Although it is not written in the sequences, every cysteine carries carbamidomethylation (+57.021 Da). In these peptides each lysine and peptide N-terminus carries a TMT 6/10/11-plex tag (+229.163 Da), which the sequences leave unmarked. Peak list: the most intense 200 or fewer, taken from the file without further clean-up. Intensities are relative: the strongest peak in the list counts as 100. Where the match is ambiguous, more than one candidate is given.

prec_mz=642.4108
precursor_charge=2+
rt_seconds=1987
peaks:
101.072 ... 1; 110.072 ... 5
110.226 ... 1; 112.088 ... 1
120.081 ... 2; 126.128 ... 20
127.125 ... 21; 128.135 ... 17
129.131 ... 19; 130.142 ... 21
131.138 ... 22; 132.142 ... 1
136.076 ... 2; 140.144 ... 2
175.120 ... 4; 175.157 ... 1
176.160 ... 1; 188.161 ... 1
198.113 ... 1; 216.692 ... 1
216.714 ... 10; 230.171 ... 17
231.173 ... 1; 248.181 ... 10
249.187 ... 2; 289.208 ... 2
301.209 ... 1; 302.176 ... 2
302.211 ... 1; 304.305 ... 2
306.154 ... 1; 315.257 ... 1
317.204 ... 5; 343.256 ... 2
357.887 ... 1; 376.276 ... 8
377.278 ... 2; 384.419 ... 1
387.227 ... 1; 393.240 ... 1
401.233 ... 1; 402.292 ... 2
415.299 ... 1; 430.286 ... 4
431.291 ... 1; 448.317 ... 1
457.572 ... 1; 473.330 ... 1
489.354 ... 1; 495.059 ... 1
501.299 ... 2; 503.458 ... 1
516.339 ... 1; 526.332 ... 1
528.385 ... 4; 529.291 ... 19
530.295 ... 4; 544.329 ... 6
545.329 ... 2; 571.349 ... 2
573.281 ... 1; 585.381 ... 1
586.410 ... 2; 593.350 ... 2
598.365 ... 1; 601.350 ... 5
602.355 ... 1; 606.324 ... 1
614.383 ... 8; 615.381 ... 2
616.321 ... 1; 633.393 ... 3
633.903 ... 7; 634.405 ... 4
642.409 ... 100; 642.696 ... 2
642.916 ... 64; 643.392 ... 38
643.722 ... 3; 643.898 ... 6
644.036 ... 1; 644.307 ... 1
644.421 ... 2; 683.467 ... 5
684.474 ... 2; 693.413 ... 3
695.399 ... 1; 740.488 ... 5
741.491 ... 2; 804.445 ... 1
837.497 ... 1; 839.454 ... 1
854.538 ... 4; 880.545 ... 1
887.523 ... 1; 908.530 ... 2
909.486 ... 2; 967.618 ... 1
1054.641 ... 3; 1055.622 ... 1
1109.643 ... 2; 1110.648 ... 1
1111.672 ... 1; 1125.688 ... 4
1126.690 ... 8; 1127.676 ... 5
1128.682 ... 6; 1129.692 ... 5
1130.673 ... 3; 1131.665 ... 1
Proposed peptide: SLNGPPLK (0.99)
PTMs: only the fixed ones
Elemental formula: C53[13C]8H104N12[15N]2O15
Monoisotopic mass: 1282.8015 Da
Mass error: +4.3 ppm
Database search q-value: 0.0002
Organism: Rattus norvegicus
Measured neutral mass: 1282.807 Da
Stretches of unproven order: none
Ion assignments:
tag reporter: 126.13
tag reporter: 127.13
tag reporter: 128.14
tag reporter: 129.13
tag reporter: 130.14
tag reporter: 131.14
tag reporter isotope: 132.14
whole tag: 230.17
whole tag isotope: 231.17
a1: 289.21
b1: 317.20
y1: 376.28
y1 isotope: 377.28
a2: 402.29
b2: 430.29
b2 isotope: 431.29
y2: 489.35
a3: 516.34
b3: 544.33
b3 isotope: 545.33
y3: 586.41
b4: 601.35
b4 isotope: 602.36
parent-H2O++: 633.39
parent-NH3++: 633.90
parent-NH3++ isotope: 634.41
parent++: 642.41
parent++ isotope: 642.92
y4: 683.47
y4 isotope: 684.47
y5: 740.49
y5 isotope: 741.49
y6-NH3: 837.50
y6: 854.54
a7: 880.55
b7: 908.53
y7: 967.62

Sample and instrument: Sample organism: Rattus norvegicus. Sample conditions: material: adenohypophysis; multiplexed conditions: negative control and GnRH (gonadorelin) treated. The enzyme used for digestion was trypsin. Setup: Q Exactive HF, HCD.